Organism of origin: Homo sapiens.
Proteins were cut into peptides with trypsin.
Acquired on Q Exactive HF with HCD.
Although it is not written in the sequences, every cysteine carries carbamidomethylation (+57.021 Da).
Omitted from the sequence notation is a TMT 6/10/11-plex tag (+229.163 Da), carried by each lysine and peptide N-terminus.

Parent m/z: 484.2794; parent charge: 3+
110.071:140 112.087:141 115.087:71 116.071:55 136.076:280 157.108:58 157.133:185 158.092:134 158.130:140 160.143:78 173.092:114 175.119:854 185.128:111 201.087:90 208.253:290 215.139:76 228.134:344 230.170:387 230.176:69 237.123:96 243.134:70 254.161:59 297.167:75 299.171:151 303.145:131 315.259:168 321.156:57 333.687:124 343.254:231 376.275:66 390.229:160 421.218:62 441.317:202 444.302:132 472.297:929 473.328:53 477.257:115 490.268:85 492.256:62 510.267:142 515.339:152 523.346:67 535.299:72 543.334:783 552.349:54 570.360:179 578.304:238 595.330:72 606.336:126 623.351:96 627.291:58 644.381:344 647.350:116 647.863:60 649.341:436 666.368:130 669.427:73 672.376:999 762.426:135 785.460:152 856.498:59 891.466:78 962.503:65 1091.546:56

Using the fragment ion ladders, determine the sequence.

Given a precursor m/z of 484.2794 and a charge of 3+, the neutral mass equals 1449.816 Da.

y ions, from the C-terminus, starting at water plus a proton (19.018):
y1 175.119: +156.101 = R
y? 595.330: +420.211 = an unassigned stretch
y? 666.368: +71.038 = A
MH+ exceeds the last y ion by 784.46, corresponding to an unassigned stretch

The b-ion series, read from the N-terminus, with a start of 1.007 (one proton):
b1 343.254: +342.247 = L/I with the terminal +229.16
b2 472.297: +129.043 = E
b3 543.334: +71.037 = A
b4 672.376: +129.042 = E
b5 785.460: +113.084 = L/I
b6 856.498: +71.038 = A

Reading, N- to C-terminus: LEAELA{420.211}R (unresolved stretches are given as masses). L stands for leucine or isoleucine, which have the same mass.

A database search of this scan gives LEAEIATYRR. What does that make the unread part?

TYR accounts for the 420.211 gap (calc. 420.212).
Its calculated mass is 1449.814 Da, and the precursor gives 1449.816.

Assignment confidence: 0.99
Fragment matches: 112.087: immonium R-NH3 | 136.076: immonium Y | 157.108: y1-H2O | 157.133: int IA-CO | 158.092: y1-NH3 | 173.092: int AT | 175.119: y1 | 185.128: int IA | 201.087: int EA | 215.139: int EI-CO | 230.170: cleaved tag | 243.134: int EI | 315.259: a1 | 333.687: y5²⁺ | 343.254: b1 | 390.229: y6²⁺ | 421.218: int TYR | 444.302: a2 | 472.297: b2 | 477.257: y3-NH3 | 490.268: y8²⁺ | 492.256: int ATYR | 515.339: a3 | 543.334: b3 | 578.304: y4-NH3 | 595.330: y4 | 644.381: a4 | 649.341: y5-NH3 | 666.368: y5 | 672.376: b4 | 762.426: y6-NH3 | 785.460: b5 | 856.498: b6 | 891.466: y7-NH3 | 962.503: y8-NH3 | 1091.546: y9-NH3